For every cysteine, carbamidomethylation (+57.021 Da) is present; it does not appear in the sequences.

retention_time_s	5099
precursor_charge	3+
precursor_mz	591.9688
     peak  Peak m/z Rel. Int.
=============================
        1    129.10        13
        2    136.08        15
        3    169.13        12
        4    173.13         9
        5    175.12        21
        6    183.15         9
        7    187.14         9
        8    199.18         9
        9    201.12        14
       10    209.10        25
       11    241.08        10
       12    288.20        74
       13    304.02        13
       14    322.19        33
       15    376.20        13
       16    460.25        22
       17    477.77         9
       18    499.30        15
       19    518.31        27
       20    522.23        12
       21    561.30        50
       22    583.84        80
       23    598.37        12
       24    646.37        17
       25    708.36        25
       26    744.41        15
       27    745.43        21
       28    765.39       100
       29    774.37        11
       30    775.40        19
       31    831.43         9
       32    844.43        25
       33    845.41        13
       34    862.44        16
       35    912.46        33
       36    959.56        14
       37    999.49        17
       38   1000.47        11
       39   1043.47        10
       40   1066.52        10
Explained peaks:
175.12 y1
209.10 b2
288.20 y2
322.19 b3
460.25 y4
518.31 b5
561.30 y5
708.36 y6
765.39 y7
775.40 b7
844.43 b8-H2O
845.41 b8-NH3
862.44 b8
912.46 y8
999.49 y9
1066.52 b10
Shortlist: {"AHLPVNE[Methyl]SFGFTGDLR": "65%"}

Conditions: Proteins were digested with trypsin. The instrument was Q Exactive HF, and the fragmentation method was HCD.